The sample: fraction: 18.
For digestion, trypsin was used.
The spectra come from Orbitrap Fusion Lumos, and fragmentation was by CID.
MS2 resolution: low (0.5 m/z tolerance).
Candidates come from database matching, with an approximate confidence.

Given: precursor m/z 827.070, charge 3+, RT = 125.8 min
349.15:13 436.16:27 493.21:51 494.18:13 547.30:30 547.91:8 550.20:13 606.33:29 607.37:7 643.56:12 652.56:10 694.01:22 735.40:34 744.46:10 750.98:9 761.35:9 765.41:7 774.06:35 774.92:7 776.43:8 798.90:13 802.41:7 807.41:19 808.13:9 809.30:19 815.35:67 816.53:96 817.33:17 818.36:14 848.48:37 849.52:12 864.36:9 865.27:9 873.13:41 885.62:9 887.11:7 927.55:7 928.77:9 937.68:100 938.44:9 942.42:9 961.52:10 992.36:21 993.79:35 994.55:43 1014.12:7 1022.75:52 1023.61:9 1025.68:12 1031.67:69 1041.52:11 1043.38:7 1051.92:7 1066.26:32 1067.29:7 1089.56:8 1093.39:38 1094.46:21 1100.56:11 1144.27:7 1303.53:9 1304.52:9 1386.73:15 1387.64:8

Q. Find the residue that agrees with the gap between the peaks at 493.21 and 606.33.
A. Measured gap 113.12 versus residue mass 113.08: a match to leucine or isoleucine (L/I).

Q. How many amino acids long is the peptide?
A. Peptide length = 20 residues.

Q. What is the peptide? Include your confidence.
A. [TMT6plex]-C[Carbamidomethyl]C[Carbamidomethyl]PC[Carbamidomethyl]GQTPLSQLLELGSSSR (99%)

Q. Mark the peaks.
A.
- y3, 349.15
- y4, 436.16
- y5, 493.21
- y6, 606.33
- y7, 735.40
- y8, 848.48
- y9, 961.52
- y10, 1089.56
- y13, 1386.73
- y13++, 694.01
- y14++, 744.46
- b2, 550.20
- b5, 864.36
- b6, 992.36
- b7, 1093.39
- b7++, 547.30
- b9, 1303.53
- b12++, 816.53
- b13++, 873.13
- b14++, 937.68
- b15++, 993.79
- b16++, 1022.75
- b17++, 1066.26
- b11-H2O++, 750.98
- b18-H2O++, 1100.56
- b19-H2O++, 1144.27
- b4 or b12-H2O++, 807.41
- y5 iso1, 494.18
- y6 iso1, 607.37
- y8 iso1, 849.52
- b7 iso1, 1094.46
- y13 iso1, 1387.64

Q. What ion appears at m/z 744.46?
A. The ion observed at m/z 744.46 is y14++. It represents the last 14 residues (TPLSQLLELGSSSR), charge 2+.